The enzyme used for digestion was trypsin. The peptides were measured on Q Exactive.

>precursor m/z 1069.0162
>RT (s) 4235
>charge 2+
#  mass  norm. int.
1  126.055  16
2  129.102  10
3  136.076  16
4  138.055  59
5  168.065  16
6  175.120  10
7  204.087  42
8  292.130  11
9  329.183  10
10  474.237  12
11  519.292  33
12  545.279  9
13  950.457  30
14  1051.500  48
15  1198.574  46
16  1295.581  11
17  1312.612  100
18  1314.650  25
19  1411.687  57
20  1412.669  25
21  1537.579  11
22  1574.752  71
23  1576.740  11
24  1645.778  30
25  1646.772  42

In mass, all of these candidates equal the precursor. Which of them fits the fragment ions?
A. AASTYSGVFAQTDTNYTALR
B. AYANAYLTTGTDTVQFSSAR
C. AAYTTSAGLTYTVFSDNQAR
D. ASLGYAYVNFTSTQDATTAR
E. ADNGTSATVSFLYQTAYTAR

The peptide is ASLGYAYVNFTSTQDATTAR (D). b and y ions matched in the spectrum: 1 for A, 2 for B, 1 for C, 10 for D and 1 for E.

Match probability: 99%
Fragment matches: Y immonium at 136.076; y1 at 175.120; GYA internal at 292.130; b4 at 329.183; b5-H2O at 474.237; y5 at 519.292; b6-H2O at 545.279; y9 at 950.457; y10 at 1051.500; y11 at 1198.574; y12-NH3 at 1295.581; y12 at 1312.612; y13 at 1411.687; y14 at 1574.752; y15 at 1645.778; y15+i at 1646.772